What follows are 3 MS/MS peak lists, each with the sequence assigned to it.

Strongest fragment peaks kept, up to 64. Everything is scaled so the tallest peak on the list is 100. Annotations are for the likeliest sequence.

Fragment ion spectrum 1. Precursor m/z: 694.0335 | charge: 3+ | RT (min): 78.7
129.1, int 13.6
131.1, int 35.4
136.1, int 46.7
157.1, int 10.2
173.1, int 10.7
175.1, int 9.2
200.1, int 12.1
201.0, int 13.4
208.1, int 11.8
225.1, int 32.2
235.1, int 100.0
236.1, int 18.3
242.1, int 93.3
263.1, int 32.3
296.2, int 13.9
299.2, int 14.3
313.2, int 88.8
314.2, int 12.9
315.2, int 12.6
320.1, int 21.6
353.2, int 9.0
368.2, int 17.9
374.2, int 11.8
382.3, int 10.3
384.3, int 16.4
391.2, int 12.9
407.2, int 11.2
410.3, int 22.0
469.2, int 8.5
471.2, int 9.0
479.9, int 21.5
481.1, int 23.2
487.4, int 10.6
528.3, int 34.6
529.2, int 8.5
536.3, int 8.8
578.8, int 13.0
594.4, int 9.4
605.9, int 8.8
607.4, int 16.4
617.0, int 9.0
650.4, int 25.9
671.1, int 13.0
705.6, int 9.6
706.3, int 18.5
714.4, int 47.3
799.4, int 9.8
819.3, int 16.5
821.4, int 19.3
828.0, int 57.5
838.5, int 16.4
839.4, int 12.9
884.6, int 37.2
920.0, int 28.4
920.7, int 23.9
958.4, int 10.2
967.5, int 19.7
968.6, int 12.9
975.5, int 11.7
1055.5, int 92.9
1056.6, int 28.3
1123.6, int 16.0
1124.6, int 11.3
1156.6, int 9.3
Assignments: {"175.1": "y(1)", "407.2": "y(3)", "536.3": "y(4)", "607.4": "y(5)", "706.3": "y(6)", "821.4": "y(7)", "958.4": "y(8)", "479.9": "y(8)²⁺", "1055.5": "y(9)", "528.3": "y(9)²⁺", "1156.6": "y(10)", "578.8": "y(10)²⁺", "671.1": "y(12)²⁺", "714.4": "y(13)²⁺", "799.4": "y(15)²⁺", "828.0": "y(16)²⁺", "884.6": "y(17)²⁺", "920.0": "y(18)²⁺", "242.1": "b(2)", "313.2": "b(3)", "225.1": "b(2)-NH3", "157.1": "y(1)-H2O or b(3)²⁺", "1056.6": "y(9)+i"}
Best match: IQALGGISIATPHDVAEMTR, probability 0.99

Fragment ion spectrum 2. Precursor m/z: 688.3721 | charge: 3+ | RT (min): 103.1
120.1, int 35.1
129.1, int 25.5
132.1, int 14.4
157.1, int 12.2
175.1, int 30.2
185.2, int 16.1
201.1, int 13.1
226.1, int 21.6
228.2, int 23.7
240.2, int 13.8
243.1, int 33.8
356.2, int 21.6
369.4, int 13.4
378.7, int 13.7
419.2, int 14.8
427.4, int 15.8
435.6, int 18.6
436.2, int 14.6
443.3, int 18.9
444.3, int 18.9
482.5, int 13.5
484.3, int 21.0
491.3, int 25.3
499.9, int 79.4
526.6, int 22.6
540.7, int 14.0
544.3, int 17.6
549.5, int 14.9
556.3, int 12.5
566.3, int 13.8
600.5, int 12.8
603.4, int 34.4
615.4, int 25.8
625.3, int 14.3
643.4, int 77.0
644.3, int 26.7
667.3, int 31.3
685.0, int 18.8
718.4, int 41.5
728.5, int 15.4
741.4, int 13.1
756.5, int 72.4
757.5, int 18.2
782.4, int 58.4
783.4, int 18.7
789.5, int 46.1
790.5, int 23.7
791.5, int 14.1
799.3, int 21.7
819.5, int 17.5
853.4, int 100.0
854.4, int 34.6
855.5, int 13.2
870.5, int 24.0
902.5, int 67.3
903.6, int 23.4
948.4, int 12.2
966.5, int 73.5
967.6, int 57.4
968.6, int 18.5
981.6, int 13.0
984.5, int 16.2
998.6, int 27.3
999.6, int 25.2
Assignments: {"175.1": "y(1)", "419.2": "y(3)", "566.3": "y(4)", "667.3": "y(5)", "782.4": "y(6)", "853.4": "y(7)", "966.5": "y(8)", "129.1": "b(2)²⁺", "443.3": "b(4)", "643.4": "b(6)", "756.5": "b(7)", "870.5": "b(8)", "998.6": "b(9)", "499.9": "b(9)²⁺", "549.5": "b(10)²⁺", "157.1": "y(1)-H2O", "240.2": "b(2)-NH3", "625.3": "b(6)-H2O", "615.4": "a(6)", "728.5": "a(7)", "644.3": "b(6)+i", "757.5": "b(7)+i", "783.4": "y(6)+i", "854.4": "y(7)+i", "967.6": "y(8)+i"}
Best match: KQSVSILNQVLADTM[Oxidation]MLR, probability 0.85; else KQSVSILNQVLADTMM[Oxidation]LR, probability 0.10

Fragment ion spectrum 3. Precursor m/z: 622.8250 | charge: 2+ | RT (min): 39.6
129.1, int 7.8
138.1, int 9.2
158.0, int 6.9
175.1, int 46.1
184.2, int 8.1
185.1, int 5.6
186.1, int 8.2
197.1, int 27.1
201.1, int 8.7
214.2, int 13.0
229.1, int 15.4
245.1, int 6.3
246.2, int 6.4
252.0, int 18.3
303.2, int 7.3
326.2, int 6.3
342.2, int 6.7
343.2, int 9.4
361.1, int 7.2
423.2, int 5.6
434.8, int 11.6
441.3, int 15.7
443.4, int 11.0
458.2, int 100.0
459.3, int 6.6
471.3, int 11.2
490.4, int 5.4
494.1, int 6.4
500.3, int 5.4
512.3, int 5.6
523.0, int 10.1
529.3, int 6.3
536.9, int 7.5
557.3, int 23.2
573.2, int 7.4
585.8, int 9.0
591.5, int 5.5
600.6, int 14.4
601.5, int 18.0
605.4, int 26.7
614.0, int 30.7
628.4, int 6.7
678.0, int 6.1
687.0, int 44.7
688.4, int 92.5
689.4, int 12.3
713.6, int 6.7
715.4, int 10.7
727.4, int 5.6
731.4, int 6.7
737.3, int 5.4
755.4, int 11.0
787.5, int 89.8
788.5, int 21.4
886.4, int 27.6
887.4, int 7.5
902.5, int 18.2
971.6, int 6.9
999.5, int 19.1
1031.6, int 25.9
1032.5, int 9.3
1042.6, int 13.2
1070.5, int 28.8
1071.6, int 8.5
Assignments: {"175.1": "y(1)", "246.2": "y(2)", "490.4": "y(4)", "591.5": "y(5)", "688.4": "y(6)", "787.5": "y(7)", "902.5": "y(8)", "1031.6": "y(9)", "214.2": "b(2)", "343.2": "b(3)", "458.2": "b(4)", "557.3": "b(5)", "755.4": "b(7)", "886.4": "b(8)", "999.5": "b(9)", "500.3": "b(9)²⁺", "1070.5": "b(10)", "158.0": "y(1)-NH3", "229.1": "y(2)-NH3", "342.2": "y(3)-NH3", "197.1": "b(2)-NH3", "326.2": "b(3)-NH3", "441.3": "b(4)-NH3", "186.1": "a(2)", "529.3": "a(5)", "727.4": "a(7)", "971.6": "a(9)", "1042.6": "a(10)", "614.0": "parent-H2O²⁺", "459.3": "b(4)+i", "689.4": "y(6)+i", "788.5": "y(7)+i", "887.4": "b(8)+i", "1032.5": "y(9)+i", "1071.6": "b(10)+i"}
Best match: GREDVPTMLAR, probability 0.99

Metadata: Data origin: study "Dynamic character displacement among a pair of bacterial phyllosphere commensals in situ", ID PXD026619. The study covers Rhizobium sp. Leaf68 and Sphingomonas sp. Leaf257. Proteolytic enzyme: trypsin. Recorded with HCD fragmentation (instrument: Orbitrap Fusion). Fragment tolerance: 0.5 m/z.